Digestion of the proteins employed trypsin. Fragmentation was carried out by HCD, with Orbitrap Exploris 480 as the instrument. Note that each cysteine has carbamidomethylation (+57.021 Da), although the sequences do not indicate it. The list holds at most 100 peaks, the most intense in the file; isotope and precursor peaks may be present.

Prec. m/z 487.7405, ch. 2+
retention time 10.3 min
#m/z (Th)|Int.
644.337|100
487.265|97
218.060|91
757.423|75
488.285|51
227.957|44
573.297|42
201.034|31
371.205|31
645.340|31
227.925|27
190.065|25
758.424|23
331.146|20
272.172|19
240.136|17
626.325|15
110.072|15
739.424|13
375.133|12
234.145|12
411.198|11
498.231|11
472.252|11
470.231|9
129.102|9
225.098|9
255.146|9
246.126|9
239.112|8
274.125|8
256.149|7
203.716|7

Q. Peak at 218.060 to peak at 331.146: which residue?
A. The match is leucine or isoleucine (L/I): gap 113.086, residue mass 113.084.

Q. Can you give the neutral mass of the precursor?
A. 973.466 Da, from (m/z − 1.00728) × 2.

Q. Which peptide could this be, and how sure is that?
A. GCLATTHSK
Est. probability: 99%

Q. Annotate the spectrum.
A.
- 644.337: y6
- 218.060: b2
- 757.423: y7
- 573.297: y5
- 371.205: y3
- 645.340: y6 isotope
- 190.065: a2
- 758.424: y7 isotope
- 331.146: b3
- 626.325: y6-H2O
- 110.072: immonium H
- 234.145: y2
- 411.198: internal-ATTH
- 472.252: y4
- 129.102: y1-H2O
- 225.098: internal-HS
- 246.126: internal-CL-CO
- 239.112: internal-TH
- 274.125: internal-CL

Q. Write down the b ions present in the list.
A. b2 and b3.

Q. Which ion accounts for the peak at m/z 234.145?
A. m/z 234.145: y2, the last 2 residues (SK), charge 1+.